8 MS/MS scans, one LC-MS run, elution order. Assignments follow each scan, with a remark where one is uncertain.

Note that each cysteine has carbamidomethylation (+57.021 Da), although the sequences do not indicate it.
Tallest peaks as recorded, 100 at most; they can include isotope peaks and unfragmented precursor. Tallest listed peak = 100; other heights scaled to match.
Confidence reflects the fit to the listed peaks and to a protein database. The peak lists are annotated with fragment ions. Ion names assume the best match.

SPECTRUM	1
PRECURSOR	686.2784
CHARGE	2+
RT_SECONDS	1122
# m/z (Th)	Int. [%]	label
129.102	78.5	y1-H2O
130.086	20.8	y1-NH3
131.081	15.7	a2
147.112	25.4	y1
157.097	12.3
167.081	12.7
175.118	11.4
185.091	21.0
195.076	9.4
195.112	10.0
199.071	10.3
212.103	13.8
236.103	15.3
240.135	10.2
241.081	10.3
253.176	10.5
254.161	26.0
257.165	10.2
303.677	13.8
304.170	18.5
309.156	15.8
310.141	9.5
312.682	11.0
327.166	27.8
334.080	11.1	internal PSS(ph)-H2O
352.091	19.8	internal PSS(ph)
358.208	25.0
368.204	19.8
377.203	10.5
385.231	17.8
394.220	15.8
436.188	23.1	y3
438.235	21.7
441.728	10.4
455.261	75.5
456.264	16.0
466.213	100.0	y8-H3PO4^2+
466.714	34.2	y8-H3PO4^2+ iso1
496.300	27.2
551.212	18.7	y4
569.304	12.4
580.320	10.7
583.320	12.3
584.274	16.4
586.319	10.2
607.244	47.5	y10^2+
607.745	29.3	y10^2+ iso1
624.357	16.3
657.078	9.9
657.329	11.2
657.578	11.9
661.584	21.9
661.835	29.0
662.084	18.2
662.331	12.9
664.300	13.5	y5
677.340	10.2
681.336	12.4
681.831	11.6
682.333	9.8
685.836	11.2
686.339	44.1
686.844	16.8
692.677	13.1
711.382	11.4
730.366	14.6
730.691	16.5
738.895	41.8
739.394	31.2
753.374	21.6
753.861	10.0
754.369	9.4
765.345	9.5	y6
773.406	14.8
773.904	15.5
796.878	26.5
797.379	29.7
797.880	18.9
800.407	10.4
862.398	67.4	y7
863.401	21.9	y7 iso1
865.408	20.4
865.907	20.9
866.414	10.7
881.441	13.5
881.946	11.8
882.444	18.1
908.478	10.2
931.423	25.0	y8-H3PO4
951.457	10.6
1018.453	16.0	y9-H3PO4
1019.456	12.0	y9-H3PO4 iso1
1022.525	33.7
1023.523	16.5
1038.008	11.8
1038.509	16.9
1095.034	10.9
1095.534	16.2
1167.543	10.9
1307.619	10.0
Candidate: SAPSS(ph)PTLDCEK
Certainty: 98%
Alternative assignments: none close

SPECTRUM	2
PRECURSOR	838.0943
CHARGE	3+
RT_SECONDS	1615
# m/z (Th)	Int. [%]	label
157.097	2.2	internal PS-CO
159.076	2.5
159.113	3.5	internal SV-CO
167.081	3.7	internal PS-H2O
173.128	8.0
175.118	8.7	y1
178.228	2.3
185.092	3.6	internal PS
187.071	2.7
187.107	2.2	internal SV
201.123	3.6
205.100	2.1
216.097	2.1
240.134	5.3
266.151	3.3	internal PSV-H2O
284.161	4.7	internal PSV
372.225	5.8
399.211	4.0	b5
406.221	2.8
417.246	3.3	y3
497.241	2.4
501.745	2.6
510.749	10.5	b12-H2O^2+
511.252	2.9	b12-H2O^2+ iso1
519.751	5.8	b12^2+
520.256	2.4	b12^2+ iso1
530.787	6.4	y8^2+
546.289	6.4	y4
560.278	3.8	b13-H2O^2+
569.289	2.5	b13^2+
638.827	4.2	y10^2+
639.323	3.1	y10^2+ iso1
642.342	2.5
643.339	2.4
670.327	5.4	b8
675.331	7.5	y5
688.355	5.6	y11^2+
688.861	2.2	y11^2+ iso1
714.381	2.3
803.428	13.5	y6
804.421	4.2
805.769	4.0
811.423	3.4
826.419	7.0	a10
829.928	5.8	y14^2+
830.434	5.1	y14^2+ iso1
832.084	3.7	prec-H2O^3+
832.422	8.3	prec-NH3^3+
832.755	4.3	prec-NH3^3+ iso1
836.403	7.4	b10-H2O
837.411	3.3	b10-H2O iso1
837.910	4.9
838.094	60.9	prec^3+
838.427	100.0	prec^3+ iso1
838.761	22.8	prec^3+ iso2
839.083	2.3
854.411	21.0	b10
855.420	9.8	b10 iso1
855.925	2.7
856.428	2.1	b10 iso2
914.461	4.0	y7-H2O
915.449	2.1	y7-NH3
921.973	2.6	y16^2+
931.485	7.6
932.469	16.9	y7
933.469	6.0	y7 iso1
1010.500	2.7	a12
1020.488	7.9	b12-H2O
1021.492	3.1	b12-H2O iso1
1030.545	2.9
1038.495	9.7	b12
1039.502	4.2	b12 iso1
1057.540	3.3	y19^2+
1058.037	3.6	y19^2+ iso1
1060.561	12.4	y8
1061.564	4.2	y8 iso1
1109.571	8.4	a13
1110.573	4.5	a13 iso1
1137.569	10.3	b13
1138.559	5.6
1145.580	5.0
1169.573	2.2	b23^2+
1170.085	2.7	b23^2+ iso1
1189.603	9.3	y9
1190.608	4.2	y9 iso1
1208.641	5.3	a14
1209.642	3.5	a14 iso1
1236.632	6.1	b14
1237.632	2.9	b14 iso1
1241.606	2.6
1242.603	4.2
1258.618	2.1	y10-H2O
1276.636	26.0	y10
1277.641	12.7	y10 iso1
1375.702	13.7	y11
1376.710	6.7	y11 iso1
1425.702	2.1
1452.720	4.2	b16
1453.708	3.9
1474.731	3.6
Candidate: AGGGRPSSPSPSVVSEKEKEELER
Certainty: 99%
Alternative assignments: none close

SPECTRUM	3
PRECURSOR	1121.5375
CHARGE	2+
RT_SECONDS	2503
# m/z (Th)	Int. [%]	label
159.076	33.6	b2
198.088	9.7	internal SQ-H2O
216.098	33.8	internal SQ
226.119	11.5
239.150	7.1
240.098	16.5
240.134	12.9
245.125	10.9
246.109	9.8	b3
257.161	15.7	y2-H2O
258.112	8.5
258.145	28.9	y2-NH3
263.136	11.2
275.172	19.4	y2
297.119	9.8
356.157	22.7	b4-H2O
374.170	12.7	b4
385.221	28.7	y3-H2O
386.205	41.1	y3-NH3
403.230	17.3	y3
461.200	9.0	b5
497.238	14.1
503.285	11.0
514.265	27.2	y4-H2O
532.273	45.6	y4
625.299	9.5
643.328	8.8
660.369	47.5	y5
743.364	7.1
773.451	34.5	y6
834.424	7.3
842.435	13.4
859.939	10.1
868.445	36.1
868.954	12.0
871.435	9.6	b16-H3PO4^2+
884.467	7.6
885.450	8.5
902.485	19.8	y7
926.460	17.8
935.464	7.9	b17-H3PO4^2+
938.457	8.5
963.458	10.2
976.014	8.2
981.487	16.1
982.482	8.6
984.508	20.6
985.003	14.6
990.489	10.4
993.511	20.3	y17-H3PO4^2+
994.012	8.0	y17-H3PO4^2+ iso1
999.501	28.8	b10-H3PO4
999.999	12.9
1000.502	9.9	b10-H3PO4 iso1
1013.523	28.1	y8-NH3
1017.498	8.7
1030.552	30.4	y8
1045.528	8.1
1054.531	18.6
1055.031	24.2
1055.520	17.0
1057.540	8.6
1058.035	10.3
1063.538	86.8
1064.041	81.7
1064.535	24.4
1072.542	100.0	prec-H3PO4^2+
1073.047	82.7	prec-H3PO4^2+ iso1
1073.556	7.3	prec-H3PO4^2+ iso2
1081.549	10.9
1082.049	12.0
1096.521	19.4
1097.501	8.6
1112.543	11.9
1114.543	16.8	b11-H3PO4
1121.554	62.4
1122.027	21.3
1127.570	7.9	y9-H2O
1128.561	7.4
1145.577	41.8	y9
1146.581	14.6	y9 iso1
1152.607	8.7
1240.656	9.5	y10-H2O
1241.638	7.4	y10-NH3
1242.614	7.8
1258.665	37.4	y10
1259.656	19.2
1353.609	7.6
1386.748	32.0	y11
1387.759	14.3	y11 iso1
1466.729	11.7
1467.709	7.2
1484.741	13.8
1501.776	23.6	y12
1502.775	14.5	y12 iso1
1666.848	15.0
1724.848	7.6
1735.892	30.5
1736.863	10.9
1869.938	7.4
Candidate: SASQSS(ph)LDKLDQELKEQQK
Certainty: 85%
Alternative assignments: SASQS(ph)SLDKLDQELKEQQK (confidence 10%)
Localization is not certain.

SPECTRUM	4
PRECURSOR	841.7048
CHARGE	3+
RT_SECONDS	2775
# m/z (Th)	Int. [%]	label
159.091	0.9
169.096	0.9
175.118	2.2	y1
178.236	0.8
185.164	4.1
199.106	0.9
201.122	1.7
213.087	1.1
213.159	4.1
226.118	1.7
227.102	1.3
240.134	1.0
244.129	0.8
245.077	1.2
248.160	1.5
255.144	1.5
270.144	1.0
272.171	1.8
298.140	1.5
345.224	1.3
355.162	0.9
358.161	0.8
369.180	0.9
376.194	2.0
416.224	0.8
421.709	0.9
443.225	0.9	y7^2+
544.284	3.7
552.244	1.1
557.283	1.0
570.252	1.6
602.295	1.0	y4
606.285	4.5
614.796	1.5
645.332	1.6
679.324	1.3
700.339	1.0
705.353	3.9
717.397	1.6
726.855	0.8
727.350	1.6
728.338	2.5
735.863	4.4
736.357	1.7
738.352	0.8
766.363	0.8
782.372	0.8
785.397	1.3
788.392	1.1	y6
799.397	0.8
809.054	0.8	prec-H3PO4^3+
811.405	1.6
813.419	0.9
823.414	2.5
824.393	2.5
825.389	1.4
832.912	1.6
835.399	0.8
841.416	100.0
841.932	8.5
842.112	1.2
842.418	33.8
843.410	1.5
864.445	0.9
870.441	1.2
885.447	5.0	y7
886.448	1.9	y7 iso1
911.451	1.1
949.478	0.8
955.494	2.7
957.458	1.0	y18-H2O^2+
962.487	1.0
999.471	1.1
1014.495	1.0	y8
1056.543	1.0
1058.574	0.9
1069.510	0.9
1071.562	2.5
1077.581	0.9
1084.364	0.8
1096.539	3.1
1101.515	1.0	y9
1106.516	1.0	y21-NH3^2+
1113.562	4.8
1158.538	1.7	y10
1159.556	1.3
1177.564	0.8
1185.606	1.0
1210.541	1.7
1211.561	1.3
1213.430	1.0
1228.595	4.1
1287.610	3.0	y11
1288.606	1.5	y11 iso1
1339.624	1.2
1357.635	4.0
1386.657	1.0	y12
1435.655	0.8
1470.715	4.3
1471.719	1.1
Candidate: (ac)-AT(ph)PEASGSGEKVEGSEPSVTYYR
Certainty: 30%
Alternative assignments: (ac)-ATPEAS(ph)GSGEKVEGSEPSVTYYR (confidence 30%); (ac)-ATPEASGS(ph)GEKVEGSEPSVTYYR (confidence 30%)
Localization is not certain.

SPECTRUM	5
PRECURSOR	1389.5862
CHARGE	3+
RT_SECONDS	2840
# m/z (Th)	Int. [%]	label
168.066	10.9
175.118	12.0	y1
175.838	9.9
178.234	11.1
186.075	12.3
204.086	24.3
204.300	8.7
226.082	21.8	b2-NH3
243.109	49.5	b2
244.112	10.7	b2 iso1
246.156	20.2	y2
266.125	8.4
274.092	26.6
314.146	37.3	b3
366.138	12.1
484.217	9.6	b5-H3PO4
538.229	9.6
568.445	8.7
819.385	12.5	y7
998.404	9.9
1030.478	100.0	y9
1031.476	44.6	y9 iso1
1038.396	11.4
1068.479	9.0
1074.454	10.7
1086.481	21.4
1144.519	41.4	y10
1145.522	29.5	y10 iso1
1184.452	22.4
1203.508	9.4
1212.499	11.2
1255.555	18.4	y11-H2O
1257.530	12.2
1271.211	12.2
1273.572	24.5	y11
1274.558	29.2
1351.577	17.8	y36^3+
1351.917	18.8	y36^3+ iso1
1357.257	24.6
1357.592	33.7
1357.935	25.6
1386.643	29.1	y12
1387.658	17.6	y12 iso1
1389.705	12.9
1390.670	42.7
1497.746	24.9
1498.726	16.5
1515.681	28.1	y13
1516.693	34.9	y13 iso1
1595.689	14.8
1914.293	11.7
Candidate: NQATS(ph)ASSEKDNDDDQSDKGTYTIELENPNSEEVEAR
Certainty: 20%
Alternative assignments: NQATSAS(ph)SEKDNDDDQSDKGTYTIELENPNSEEVEAR (confidence 15%); NQATSASS(ph)EKDNDDDQSDKGTYTIELENPNSEEVEAR (confidence 15%); NQATSASSEKDNDDDQS(ph)DKGTYTIELENPNSEEVEAR (confidence 15%)
Localization is not certain.

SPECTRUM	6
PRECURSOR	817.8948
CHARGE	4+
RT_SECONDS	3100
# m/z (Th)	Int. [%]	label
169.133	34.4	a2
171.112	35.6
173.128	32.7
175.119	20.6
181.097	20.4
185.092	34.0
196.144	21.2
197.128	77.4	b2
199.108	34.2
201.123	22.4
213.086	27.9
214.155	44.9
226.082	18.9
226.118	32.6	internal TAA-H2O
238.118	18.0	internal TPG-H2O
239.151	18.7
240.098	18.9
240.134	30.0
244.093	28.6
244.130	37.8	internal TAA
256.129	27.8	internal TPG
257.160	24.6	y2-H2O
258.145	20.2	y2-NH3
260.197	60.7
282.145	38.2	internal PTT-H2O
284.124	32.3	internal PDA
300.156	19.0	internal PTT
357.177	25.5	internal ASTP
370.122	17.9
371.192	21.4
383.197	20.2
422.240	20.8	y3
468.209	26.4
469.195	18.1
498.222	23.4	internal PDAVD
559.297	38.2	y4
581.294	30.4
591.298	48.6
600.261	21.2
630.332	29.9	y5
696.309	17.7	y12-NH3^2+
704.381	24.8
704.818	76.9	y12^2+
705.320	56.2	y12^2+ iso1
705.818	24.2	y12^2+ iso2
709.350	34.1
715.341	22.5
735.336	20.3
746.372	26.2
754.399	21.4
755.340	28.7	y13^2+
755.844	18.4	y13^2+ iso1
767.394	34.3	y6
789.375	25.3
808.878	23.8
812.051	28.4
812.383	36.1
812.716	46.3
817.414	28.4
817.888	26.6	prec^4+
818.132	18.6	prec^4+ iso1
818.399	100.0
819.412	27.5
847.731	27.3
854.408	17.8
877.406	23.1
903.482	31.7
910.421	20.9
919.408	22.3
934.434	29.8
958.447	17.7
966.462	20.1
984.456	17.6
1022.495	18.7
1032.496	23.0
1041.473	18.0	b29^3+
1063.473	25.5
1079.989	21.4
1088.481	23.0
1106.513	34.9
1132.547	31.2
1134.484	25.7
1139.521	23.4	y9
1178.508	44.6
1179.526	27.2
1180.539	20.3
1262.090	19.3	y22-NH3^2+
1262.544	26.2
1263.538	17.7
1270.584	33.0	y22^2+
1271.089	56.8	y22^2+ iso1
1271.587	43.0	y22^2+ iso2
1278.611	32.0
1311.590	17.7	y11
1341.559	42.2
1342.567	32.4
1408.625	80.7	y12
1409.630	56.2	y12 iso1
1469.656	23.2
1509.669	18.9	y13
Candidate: VPTTAASTPDAVDKYLETPGDENEHAHFQK
Certainty: 90%
Alternative assignments: none close
Likely co-fragmented peptide: QLENLEQQKYDDEDISEDIK, 3+, precursor 818.05. Ions: 260.20 y2; 371.19 b3; 591.30 y5; 704.38 y6; 819.41 y7; 1063.47 y9; 1178.51 y10; 1341.56 y11; 1469.66 y12

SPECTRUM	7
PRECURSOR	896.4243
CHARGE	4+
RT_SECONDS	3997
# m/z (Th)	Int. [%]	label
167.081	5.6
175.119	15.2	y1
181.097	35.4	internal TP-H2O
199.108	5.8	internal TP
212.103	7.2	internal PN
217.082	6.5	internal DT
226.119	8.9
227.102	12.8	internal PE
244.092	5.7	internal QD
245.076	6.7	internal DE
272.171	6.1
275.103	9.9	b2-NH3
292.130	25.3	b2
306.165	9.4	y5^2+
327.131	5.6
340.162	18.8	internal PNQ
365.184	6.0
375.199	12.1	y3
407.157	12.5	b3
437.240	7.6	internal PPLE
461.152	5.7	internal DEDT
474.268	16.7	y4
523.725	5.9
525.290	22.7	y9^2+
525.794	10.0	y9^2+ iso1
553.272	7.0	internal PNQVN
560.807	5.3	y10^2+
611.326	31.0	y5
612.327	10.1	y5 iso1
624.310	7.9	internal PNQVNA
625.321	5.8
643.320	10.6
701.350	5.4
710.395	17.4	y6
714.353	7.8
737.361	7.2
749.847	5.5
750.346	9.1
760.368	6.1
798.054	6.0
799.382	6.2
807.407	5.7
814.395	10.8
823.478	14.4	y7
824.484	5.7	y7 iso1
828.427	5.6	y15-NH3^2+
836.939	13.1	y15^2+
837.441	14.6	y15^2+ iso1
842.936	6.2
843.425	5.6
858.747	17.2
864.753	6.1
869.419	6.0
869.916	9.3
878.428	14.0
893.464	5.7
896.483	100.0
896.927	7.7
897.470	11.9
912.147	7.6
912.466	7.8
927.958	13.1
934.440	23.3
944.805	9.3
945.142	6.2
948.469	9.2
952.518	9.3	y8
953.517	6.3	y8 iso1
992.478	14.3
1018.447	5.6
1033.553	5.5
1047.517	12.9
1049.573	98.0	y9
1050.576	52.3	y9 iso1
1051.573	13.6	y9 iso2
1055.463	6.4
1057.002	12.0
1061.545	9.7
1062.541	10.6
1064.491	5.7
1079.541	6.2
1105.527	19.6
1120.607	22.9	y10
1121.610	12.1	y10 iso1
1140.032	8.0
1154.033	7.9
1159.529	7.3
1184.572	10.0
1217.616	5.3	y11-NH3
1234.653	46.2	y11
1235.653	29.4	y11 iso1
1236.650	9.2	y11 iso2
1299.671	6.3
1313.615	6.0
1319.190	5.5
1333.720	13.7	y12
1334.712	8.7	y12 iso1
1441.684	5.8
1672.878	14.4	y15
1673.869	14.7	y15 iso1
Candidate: YQDEDTPPLEHS(ph)PAHLPNQVNAPELVHVAER
Certainty: 80%
Alternative assignments: YQDEDT(ph)PPLEHSPAHLPNQVNAPELVHVAER (confidence 20%)
Localization is not certain.

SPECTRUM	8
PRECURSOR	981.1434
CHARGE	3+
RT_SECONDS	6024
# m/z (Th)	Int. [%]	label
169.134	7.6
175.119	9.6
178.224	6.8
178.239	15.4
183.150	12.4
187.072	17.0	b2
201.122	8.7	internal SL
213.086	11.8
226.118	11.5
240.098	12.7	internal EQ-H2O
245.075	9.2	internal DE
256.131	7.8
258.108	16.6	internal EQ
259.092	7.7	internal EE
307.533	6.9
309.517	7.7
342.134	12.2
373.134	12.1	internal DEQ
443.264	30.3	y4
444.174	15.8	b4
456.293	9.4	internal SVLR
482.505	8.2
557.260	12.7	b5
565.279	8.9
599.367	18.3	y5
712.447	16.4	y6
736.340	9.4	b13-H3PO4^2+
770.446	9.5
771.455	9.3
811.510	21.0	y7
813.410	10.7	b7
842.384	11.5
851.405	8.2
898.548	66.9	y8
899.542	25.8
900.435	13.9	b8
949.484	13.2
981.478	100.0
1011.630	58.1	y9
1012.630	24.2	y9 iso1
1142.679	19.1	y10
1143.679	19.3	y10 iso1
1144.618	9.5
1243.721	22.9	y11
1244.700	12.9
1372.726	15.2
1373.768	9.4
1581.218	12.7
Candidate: ADEQLKQSLS(ph)EMEETMLSVLRPAQK
Certainty: 80%
Alternative assignments: ADEQLKQS(ph)LSEMEETMLSVLRPAQK (confidence 20%)
Localization is not certain.

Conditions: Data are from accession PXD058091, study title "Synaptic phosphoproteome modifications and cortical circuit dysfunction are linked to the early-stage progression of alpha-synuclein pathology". Species: Mus musculus. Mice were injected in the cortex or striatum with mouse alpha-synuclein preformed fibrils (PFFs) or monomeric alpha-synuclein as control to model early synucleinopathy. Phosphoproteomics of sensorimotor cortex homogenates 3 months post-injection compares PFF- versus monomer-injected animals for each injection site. Sample conditions: strain: C57; material: sensorimotor cortex homogenate; treatment: alpha-synuclein preformed fibrils; time: 3 months post-injection; extract: phosphopeptide enrichment (PolyMAC). Peptides were produced with trypsin as the protease. Instrument: Orbitrap Fusion Lumos; fragmentation: HCD.